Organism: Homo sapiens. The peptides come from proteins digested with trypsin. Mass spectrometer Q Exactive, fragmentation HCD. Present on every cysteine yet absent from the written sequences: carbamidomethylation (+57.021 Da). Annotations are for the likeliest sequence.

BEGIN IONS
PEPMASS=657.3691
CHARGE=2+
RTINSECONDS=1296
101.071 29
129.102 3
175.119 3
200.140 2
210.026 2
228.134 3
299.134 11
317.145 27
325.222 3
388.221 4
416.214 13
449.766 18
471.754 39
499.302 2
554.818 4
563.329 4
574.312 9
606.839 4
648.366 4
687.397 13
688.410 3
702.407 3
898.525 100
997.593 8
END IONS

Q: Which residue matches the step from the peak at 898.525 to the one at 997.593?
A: The gap is 99.068, which matches valine (V), residue mass 99.068.

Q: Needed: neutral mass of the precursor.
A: Computed: 1312.724 Da. Method: (m/z − 1.00728) × 2.

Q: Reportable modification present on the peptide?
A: No modification to report.

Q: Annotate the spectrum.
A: imm. Q at 101.071, y1 at 175.119, int QV-CO at 200.140, int QV at 228.134, b3-H2O at 299.134, b3 at 317.145, int PVK at 325.222, a4 at 388.221, b4 at 416.214, y7 2+ at 449.766, y8 2+ at 499.302, y9-NH3 2+ at 554.818, y9 2+ at 563.329, y4 at 574.312, prec-H2O 2+ at 648.366, y5 at 702.407, y7 at 898.525, y8 at 997.593

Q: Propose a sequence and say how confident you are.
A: TSQVPVKHVYR - very high, 99%

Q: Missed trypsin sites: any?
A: Yes, 1: after K7.

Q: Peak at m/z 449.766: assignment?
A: m/z: 449.766 | Ion: y7 2+ | Description: the last 7 residues (PVKHVYR), charge 2+